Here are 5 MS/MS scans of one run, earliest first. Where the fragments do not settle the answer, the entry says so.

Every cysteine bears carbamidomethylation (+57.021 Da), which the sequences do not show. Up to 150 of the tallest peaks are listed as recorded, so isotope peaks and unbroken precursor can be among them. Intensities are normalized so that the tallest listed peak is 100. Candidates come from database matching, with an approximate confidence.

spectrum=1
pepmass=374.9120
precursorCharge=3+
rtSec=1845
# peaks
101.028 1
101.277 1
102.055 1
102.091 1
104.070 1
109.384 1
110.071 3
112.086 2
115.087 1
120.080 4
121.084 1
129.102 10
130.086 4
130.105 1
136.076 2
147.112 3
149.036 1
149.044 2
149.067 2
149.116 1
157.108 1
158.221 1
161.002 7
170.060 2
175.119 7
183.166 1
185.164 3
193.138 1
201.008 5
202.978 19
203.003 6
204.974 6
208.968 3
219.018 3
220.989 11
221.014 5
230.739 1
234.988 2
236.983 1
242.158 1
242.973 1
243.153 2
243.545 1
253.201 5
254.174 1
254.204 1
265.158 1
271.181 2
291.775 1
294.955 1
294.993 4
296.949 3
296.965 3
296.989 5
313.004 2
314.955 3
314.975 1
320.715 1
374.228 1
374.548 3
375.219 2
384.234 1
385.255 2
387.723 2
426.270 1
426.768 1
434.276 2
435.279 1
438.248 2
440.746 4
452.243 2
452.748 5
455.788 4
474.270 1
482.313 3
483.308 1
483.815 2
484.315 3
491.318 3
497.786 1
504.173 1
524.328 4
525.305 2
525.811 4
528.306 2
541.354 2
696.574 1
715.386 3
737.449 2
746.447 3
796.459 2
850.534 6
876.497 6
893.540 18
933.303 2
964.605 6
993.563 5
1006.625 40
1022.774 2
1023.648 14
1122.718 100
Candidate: VLNRVPLRR, probability 0.95
Formula: C49H91N19O11; Monoisotopic mass: 1121.7145 Da; Precursor error: -0.3 ppm; Matched intensity: 47%; Bond coverage: 5 of 8; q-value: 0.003; Order taken from the database: N3-R4, P6-R8
Peaks accounted for:
112.086,R-NH3 immonium
157.108,y1-H2O
175.119,y1
185.164,a2
242.158,b4²⁺
271.181,y4²⁺
320.715,y5²⁺
384.234,int LNR
455.788,y7²⁺
483.308,b4
524.328,y4-NH3
541.354,y4
893.540,y7-NH3
1006.625,y8-NH3
1023.648,y8
1122.718,p

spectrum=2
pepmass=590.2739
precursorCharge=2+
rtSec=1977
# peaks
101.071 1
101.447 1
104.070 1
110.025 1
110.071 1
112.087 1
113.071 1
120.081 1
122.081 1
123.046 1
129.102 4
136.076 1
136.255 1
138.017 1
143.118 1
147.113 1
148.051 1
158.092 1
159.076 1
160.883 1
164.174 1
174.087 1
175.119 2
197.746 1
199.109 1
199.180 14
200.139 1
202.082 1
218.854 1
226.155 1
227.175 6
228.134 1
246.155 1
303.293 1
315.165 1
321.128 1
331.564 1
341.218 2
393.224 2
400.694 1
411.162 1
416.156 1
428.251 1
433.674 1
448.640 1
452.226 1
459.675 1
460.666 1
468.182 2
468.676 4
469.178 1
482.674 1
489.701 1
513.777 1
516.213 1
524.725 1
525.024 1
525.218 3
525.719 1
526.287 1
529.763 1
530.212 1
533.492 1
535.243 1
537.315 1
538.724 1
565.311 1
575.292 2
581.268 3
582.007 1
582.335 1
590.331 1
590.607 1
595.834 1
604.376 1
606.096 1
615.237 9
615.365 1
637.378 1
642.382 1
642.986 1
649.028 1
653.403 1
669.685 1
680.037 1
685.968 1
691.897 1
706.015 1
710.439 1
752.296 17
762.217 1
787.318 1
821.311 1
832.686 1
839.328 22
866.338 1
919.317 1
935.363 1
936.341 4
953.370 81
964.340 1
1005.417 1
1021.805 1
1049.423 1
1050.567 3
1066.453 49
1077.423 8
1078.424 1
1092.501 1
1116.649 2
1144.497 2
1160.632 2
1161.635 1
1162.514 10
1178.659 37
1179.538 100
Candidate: no peptide assigned

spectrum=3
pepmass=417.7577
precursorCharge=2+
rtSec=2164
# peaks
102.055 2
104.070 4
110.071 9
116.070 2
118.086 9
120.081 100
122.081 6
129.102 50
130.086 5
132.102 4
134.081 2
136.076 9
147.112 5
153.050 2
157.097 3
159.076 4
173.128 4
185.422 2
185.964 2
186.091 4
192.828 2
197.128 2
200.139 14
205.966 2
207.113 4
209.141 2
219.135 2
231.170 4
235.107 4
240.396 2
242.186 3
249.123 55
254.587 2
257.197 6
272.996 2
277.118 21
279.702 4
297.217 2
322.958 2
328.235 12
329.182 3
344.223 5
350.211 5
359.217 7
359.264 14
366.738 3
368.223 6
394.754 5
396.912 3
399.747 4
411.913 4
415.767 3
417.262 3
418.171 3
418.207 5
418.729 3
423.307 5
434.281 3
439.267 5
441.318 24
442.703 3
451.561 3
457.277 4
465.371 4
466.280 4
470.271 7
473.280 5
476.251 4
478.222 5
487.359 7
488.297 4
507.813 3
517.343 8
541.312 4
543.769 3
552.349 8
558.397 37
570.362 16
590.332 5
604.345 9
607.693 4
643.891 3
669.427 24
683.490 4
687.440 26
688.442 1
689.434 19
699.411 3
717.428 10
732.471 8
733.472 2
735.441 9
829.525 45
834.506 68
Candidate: no reliable match

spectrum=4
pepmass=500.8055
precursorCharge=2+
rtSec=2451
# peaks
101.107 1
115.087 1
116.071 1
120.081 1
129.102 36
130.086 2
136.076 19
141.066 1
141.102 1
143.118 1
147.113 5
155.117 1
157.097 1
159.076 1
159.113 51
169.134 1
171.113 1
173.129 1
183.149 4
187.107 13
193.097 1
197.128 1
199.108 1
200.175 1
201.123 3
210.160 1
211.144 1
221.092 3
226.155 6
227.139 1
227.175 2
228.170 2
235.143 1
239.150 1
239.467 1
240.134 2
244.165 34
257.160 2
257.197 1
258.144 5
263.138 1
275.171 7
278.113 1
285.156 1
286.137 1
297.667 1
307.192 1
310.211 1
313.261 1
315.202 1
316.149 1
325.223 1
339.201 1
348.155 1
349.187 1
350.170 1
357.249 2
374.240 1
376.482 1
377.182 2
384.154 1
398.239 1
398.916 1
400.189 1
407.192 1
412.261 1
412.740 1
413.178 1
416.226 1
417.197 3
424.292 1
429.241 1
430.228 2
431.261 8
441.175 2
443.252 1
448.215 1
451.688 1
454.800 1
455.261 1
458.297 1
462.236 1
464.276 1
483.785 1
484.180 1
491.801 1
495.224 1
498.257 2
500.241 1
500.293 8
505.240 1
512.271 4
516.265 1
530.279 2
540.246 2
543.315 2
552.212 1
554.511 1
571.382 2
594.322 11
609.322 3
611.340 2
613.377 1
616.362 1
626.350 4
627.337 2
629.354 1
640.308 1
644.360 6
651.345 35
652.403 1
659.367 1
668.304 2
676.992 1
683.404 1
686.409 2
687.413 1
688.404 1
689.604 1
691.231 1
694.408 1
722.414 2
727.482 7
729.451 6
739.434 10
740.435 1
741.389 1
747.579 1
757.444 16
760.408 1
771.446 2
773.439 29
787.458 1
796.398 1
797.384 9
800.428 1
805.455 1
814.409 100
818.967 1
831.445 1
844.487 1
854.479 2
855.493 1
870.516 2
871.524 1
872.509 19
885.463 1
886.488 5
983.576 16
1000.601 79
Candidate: KVSDLTIPK, probability 0.99
Formula: C45H81N11O14; Monoisotopic mass: 999.5964 Da; Precursor error: +0.0 ppm; Matched intensity: 41%; Bond coverage: 8 of 8; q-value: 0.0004; Order taken from the database: none
Peaks accounted for:
101.107,a1
129.102,y1-H2O
130.086,y1-NH3
147.113,y1
200.175,a2
210.160,b2-H2O
211.144,b2-NH3
226.155,y2-H2O
227.139,y2-NH3
228.170,b2
244.165,y2
315.202,b3
316.149,int SDL
357.249,y3
417.197,int SDLT
430.228,b4
443.252,int DLTI
458.297,y4
491.801,p-H2O²⁺
543.315,b5
571.382,y5
616.362,a6
626.350,b6-H2O
627.337,b6-NH3
644.360,b6
686.409,y6
687.413,y6 isotope
729.451,a7
739.434,b7-H2O
740.435,b7-H2O isotope
757.444,b7
773.439,y7
872.509,y8
1000.601,p

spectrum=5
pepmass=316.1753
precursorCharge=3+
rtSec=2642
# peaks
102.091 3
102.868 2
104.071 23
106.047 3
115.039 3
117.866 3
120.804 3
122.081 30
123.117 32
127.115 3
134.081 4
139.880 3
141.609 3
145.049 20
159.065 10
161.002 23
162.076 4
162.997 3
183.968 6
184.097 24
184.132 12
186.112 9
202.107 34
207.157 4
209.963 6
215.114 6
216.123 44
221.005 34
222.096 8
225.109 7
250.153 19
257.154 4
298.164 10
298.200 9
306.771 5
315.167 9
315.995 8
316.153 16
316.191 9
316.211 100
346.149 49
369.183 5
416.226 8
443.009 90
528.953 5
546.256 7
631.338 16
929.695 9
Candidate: none found

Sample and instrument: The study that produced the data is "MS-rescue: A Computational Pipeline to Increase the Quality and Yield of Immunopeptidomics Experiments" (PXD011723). Source organism: Homo sapiens. Immunopeptidomics of the Jurkat T-cell leukemia line, in which HLA class I peptides were isolated after cell lysis with different detergents at concentrations above or below their critical micelle concentration. The data serve to test a computational pipeline that refines peptide-spectrum assignment using the HLA allele binding specificities of the cell line. A protease was not used on the sample before the peptides were measured. For these measurements the instrument was Orbitrap Fusion Lumos.